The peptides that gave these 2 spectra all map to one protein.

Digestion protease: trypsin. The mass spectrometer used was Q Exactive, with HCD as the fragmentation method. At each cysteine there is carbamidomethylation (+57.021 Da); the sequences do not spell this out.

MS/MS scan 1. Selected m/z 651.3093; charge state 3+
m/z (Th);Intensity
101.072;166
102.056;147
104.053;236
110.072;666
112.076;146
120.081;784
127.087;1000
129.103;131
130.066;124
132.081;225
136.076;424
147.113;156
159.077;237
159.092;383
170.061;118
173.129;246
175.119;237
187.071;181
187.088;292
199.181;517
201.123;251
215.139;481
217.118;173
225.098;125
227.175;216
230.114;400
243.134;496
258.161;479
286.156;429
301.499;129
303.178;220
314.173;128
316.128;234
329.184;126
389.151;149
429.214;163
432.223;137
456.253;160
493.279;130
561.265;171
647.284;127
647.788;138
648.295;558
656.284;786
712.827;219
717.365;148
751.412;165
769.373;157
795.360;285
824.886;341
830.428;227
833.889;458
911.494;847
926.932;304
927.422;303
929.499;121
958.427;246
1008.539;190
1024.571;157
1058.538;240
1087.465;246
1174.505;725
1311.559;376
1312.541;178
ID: VWELIHSEYFSEEQR (prob. 99%)
Peak identities:
656.284: y10²⁺
120.081: imm F
1174.505: y9
110.072: imm H
648.295: y5
199.181: LI-CO internal
243.134: EL internal
215.139: EL-CO internal
258.161: a2
833.889: y13²⁺
286.156: b2
136.076: imm Y
159.092: imm W
1311.559: y10
824.886: y13-H2O²⁺
926.932: y14²⁺
795.360: y6
958.427: y7
1087.465: y8
175.119: y1
316.128: WE internal
303.178: y2
712.827: y11²⁺
227.175: LI internal
561.265: y4
101.072: imm Q
429.214: WEL internal
769.373: y12²⁺
102.056: imm E
647.788: y10-H2O²⁺ 13C
432.223: y3
493.279: ELIH internal
647.284: y10-H2O²⁺
225.098: HS internal

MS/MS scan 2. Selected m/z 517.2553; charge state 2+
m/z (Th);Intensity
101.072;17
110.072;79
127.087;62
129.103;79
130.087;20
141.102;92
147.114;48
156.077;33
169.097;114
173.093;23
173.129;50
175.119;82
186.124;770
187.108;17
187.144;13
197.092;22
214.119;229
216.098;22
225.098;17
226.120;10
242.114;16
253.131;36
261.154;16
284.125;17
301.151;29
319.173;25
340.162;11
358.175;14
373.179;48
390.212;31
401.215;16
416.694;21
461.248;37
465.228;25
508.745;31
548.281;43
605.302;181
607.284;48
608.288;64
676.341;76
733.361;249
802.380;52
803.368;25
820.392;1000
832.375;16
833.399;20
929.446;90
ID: NVSGAGSAAGSR (prob. 99%)
Peak identities:
820.392: y10
186.124: a2
733.361: y9
214.119: b2
605.302: y7
169.097: VS-H2O internal
175.119: y1
676.341: y8
802.380: y10-H2O
548.281: y6
461.248: y5
390.212: y4
508.745: parent-NH3²⁺
301.151: b3
319.173: y3
803.368: y10-NH3
197.092: b2-NH3
216.098: SGA internal
284.125: b3-NH3
187.108: VS internal
358.175: b4
340.162: b4-H2O

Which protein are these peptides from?
Desmoplakin spectrin-like domain-containing protein (LOC107050955, A0A8V0Y0I0, Gallus gallus).